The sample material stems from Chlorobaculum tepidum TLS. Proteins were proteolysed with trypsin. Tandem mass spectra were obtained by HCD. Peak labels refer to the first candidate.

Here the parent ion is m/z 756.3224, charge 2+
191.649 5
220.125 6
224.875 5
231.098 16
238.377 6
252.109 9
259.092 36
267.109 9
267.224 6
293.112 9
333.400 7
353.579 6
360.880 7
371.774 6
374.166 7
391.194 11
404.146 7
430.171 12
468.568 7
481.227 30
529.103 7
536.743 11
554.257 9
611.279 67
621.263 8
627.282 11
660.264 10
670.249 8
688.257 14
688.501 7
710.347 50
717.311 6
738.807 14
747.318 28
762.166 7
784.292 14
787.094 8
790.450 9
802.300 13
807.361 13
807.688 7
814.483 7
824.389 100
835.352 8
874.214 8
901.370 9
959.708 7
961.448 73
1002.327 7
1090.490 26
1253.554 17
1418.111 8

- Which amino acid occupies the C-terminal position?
  Residue: arginine (R).

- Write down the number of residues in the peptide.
  Residues: 12.

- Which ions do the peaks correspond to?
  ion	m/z
a2	231.098
HN internal	252.109
b2	259.092
EH internal	267.109
EY internal	293.112
y3-17	374.166
y3	391.194
b3-18	404.146
YEH internal	430.171
y8^2	481.227
y9-18^2	536.743
y4	554.257
y5	611.279
y10^2	627.282
b11-18^2	660.264
b5-18	670.249
b5	688.257
y6	710.347
precursor-18^2	747.318
b6-18	784.292
b6	802.300
y7-17	807.361
y7	824.389
b7	901.370
y8	961.448
y9	1090.490
y10	1253.554

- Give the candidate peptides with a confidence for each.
  1. EEYEHNVGYSER (high)